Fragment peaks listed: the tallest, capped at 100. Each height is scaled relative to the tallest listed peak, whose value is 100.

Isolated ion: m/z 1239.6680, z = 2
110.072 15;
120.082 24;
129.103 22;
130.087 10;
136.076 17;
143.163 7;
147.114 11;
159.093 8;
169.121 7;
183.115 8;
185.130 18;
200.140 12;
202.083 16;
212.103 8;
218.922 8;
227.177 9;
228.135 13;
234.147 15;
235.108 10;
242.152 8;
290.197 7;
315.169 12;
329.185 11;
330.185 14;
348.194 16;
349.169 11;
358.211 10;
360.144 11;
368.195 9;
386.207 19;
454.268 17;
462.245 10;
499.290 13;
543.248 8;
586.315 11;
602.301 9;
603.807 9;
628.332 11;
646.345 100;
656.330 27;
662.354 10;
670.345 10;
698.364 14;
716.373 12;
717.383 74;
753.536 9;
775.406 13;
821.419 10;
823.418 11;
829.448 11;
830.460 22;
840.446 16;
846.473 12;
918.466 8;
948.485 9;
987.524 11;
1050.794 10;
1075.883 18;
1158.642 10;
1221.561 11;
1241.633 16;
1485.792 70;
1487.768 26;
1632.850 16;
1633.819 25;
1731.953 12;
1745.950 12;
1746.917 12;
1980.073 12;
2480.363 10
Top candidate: LASNISFLFPETTNIIAPSLDSK
Match confidence: 0.99
Not ruled out: -
Explained intensity: 62% | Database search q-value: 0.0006 | Observed mass: 2477.321 Da | Order not shown by the fragments: L1-A2, S3-N4, P10-T12, T13-I15, P18-L20
Peaks accounted for:
646.345	y6
717.383	y7
1485.792	y14
656.330	PETTNI internal
120.082	immonium F
830.460	y8
129.103	y1-H2O
386.207	b4
185.130	b2
1632.850	y15
348.194	ISF internal
202.083	SN internal
234.147	y2
330.185	ISF-H2O internal
228.135	NI internal
499.290	b5
1745.950	y16
846.473	b8
716.373	b7-NH3
200.140	NI-CO internal
315.169	SNI internal
1980.073	y18
147.114	y1
349.169	y3
829.448	b8-NH3
586.315	b6
628.332	y6-H2O
329.185	TNI internal
1158.642	y11
130.087	y1-NH3
358.211	a4
235.108	SF internal
227.177	II internal
368.195	b4-H2O
543.248	PETTN internal

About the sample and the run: Sample from Candida albicans. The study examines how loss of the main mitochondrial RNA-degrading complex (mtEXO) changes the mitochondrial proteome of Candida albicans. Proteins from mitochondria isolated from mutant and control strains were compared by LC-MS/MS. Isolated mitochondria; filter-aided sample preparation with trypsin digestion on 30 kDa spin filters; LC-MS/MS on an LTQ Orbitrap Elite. Sample conditions: material: isolated mitochondria; extract: FASP trypsin digest. The protease here was trypsin. MS/MS on LTQ Orbitrap Elite, fragmentation by HCD.